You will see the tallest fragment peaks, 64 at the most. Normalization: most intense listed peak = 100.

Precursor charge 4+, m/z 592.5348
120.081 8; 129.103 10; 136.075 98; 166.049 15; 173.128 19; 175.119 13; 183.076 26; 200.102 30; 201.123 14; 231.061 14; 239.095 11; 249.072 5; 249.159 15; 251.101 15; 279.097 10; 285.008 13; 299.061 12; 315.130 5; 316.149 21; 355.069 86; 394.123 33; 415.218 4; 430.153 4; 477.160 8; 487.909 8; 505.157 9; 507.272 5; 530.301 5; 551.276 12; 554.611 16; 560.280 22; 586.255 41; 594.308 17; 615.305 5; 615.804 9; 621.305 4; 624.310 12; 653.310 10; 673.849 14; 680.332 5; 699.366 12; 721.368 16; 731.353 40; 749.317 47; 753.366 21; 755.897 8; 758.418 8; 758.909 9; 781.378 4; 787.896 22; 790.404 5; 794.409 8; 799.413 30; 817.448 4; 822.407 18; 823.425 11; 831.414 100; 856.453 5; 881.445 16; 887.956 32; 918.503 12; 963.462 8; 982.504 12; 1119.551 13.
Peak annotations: 136.075 = Imm-Y, 173.128 = int IS-CO, 175.119 = y1, 183.076 = b2-NH3, 200.102 = b2, 201.123 = int IS, 231.061 = int DD, 251.101 = int DY-CO, 279.097 = int DY, 315.130 = b3, 316.149 = int SLD, 394.123 = int DDY, 415.218 = int SLDV, 430.153 = b4, 487.909 = y13+++, 507.272 = y4, 530.301 = y5-CH4SO, 551.276 = y10-H2O++, 554.611 = y15+++, 560.280 = y10++, 594.308 = y5, 615.305 = y11-H2O++, 615.804 = y11-NH3++, 624.310 = y11++, 673.849 = y12++, 731.353 = y13++, 755.897 = y14-CH4SO++, 787.896 = y14++, 794.409 = y7, 799.413 = y15-CH4SO++, 817.448 = y8-CH4SO, 822.407 = y15-H2O++, 831.414 = y15++, 881.445 = y8, 887.956 = y16++, 918.503 = y9-CH4SO, 982.504 = y9, 1119.551 = y10
Best hit: AQDDYISLDVQHTSSISGM[+15.9949]KR (prob. 99%)
Modified residues: oxidation on M19 | Error: -3.0 ppm | Matched intensity: 65% | Cleavages seen: 16 of 20 | Protein's organism: Homo sapiens | Neutral mass: 2366.110 Da | Stretches of unproven order: A1-Q2, S15-I16, G18-K20

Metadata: The sample analysed here came from Homo sapiens. Protease: trypsin. Fragmentation mode: HCD.